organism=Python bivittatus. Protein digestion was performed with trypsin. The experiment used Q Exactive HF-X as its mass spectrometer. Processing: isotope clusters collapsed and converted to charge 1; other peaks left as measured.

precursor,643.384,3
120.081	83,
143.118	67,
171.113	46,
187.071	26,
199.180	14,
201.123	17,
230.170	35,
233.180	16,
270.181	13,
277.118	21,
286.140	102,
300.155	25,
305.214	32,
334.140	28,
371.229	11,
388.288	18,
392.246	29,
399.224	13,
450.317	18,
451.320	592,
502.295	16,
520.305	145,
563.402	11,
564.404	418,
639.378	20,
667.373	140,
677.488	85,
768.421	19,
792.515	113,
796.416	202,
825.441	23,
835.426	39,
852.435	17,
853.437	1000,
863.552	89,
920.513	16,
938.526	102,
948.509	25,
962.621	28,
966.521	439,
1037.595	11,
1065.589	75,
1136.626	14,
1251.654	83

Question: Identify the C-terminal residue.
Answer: K (lysine).

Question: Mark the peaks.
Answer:
120.081,immonium F
143.118,int GI-CO
171.113,int GI
187.071,int EG
270.181,int GIV
277.118,int FE
286.140,int VAD
300.155,int EGI
305.214,tag ion
334.140,int FEG
392.246,b1
399.224,int EGIV
451.320,y1
502.295,b2-H2O
520.305,b2
564.404,y2
639.378,a3
667.373,b3
677.488,y3
768.421,a4
792.515,y4
796.416,b4
825.441,a5
835.426,b5-H2O
853.437,b5
863.552,y5
938.526,a6
948.509,b6-H2O
962.621,y6
966.521,b6
1037.595,a7
1065.589,b7
1136.626,b8
1251.654,b9

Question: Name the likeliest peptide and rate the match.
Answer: [+304.2071]-SQFEGIVADLIK[+304.2071]
Chance of being right: 99%
Could also be: none in contention

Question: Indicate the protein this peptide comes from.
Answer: Stress-70 protein, mitochondrial (HSPA9, A0A9F2RE77), residues 118 to 129.

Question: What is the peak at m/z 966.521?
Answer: The ion b6 accounts for m/z 966.521: the first 6 residues (SQFEGI), charge 1+.

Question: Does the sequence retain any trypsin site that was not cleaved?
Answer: No.